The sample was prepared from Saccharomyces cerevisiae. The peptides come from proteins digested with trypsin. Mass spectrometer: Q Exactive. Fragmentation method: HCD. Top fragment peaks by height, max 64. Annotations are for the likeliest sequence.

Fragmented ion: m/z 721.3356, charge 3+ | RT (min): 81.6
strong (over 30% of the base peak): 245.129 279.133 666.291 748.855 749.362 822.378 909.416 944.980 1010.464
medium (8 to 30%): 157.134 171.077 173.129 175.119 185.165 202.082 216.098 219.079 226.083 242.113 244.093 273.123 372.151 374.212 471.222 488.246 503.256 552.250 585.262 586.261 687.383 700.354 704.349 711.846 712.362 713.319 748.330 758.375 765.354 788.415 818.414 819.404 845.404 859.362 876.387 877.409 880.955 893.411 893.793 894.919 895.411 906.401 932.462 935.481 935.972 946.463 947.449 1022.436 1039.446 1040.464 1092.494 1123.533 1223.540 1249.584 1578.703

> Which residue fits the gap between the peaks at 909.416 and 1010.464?
A gap of 101.048 fits threonine (T), residue mass 101.048.

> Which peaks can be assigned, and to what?
a2+ = 216.098; b2-H2O+ = 226.083; b2+ = 244.093; b3+ = 372.151; b4+ = 471.222; y5-CH4SO+ = 488.246; y5+ = 552.250; b5+ = 585.262; y6+ = 666.291; b6+ = 748.330; y7+ = 765.354; y8+ = 822.378; b7-NH3+ = 859.362; b7+ = 876.387; y9+ = 909.416; y10-CH4SO+ = 946.463; y10+ = 1010.464; b8-NH3+ = 1022.436; b8+ = 1039.446; y11+ = 1123.533

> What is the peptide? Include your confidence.
  NEQVNYQYLTSGVNNSM[Oxidation]GK, 0.99

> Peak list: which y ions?
y5, y6, y7, y8, y9, y10 and y11.

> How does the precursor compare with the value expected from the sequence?
Against the calculated m/z of 721.3321, the error is +4.8 ppm.

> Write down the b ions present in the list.
b2, b3, b4, b5, b6, b7 and b8.